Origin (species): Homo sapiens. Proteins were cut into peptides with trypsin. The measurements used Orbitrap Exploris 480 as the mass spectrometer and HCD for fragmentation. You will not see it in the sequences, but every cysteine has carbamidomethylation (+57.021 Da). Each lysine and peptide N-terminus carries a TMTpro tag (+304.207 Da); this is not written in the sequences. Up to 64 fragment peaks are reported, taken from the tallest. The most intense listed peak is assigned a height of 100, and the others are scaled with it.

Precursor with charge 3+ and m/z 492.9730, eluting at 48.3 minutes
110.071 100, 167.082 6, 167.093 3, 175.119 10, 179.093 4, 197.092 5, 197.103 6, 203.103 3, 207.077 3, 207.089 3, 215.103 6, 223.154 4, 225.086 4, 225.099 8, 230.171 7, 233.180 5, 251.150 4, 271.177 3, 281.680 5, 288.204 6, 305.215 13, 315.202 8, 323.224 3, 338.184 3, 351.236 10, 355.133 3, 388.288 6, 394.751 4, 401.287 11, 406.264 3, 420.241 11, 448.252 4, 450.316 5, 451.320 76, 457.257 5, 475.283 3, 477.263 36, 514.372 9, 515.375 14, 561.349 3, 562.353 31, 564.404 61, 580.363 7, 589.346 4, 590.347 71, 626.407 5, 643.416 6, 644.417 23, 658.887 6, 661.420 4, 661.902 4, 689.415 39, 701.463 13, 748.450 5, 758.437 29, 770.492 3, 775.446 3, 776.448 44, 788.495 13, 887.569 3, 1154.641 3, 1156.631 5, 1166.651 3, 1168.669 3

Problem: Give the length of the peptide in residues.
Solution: Its length is 8 residues.

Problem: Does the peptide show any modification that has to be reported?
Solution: No modifications to list.

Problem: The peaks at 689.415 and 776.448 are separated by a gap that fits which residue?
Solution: The match is serine (S): gap 87.033, residue mass 87.032.

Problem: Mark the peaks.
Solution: 451.320 [y1], 564.404 [y2], 701.463 [y3], 351.236 [y3++], 788.495 [y4], 394.751 [y4++], 887.569 [y5], 420.241 [b1], 477.263 [b2], 590.347 [b3], 689.415 [b4], 776.448 [b5], 457.257 [b6++], 770.492 [y4-H2O], 758.437 [b5-H2O], 448.252 [b6-H2O++], 562.353 [a3], 661.420 [a4], 748.450 [a5], 197.103 [int. SH-CO], 207.089 [int. SH-H2O], 223.154 [int. HL-CO], 225.099 [int. SH], 251.150 [int. HL], 338.184 [int. SHL], 110.071 [imm(H)], 305.215 [tag ion]

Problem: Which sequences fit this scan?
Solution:
* DGIVSHLK - very high, 99%

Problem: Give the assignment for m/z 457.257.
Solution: The ion at m/z 457.257 is b6++, corresponding to the first 6 residues (DGIVSH), charge 2+.

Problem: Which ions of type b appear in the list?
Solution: b1, b2, b3, b4, b5 and b6.

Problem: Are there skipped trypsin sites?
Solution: None present.

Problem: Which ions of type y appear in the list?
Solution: y1, y2, y3, y4 and y5.